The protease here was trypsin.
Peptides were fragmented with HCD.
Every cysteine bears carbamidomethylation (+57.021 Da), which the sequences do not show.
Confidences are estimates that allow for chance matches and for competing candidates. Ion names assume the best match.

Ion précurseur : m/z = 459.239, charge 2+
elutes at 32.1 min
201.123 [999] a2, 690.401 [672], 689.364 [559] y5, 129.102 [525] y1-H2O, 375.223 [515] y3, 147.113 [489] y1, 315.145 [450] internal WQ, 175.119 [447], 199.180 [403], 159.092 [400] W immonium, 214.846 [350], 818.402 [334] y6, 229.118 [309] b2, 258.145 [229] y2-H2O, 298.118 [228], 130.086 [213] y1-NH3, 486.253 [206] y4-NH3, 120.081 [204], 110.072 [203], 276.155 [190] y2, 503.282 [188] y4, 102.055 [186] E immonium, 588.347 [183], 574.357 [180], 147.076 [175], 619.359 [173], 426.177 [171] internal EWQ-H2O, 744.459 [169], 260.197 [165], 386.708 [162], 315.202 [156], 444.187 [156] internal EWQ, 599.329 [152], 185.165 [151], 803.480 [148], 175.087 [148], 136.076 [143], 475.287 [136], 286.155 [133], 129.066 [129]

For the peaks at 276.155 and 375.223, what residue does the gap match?
The gap equals 99.068 and corresponds to valine (V), which has a residue mass of 99.068.

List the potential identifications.
1) VEWQVEK: 0.99